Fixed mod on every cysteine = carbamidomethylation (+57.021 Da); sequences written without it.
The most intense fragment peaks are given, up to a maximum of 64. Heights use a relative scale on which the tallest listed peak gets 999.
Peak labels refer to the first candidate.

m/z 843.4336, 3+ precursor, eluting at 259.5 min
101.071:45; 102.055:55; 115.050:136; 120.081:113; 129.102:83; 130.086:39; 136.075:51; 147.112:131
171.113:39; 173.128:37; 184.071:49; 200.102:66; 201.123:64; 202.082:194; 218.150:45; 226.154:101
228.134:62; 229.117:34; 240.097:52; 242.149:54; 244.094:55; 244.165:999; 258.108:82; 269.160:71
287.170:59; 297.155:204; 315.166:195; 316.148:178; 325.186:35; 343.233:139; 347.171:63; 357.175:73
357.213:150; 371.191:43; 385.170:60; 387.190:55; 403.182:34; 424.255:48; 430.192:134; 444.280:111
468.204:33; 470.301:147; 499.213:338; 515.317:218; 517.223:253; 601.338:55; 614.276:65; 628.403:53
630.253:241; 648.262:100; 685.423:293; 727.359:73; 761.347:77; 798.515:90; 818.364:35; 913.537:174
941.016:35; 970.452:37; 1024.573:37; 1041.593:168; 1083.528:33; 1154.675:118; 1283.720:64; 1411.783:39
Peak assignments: 101.071 (imm(Q)); 102.055 (imm(E)); 115.050 (b1); 129.102 (y1-H2O); 130.086 (y1-NH3); 147.112 (y1); 171.113 (LG internal); 173.128 (SL-CO internal); 184.071 (b2-H2O); 201.123 (SL internal); 202.082 (b2); 226.154 (y2-H2O); 228.134 (LGG internal); 229.117 (LD internal); 240.097 (EQ-H2O internal); 242.149 (LQ internal); 244.094 (QD internal); 244.165 (y2); 258.108 (EQ internal); 287.170 (a3); 297.155 (b3-H2O); 315.166 (b3); 316.148 (SLD internal); 343.233 (y3); 357.175 (LQD internal); 371.191 (LEQ internal); 403.182 (SLDS internal); 430.192 (b4); 444.280 (y4); 499.213 (b5-H2O); 515.317 (y5); 517.223 (b5); 628.403 (y6); 630.253 (b6-H2O); 648.262 (b6); 685.423 (y7); 761.347 (b7); 818.364 (b8); 913.537 (y9); 941.016 (y18^2+); 1024.573 (y10-NH3); 1041.593 (y10); 1154.675 (y11); 1283.720 (y12); 1411.783 (y13)
Likeliest peptide: [Carbamyl]-ASLDSMLGGLEQELQDLGIATVPK (confidence 99%)
Modified residues: carbamylation on the N-terminus
Protein match: Leupaxin (LPXN, O60711)
Organism: Homo sapiens
Observed mass: 2527.279 Da

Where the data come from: This one is from Homo sapiens. Recorded for this sample: material: cell line; strain: 59M. Peptides were generated by digestion with trypsin. Frag. method: HCD.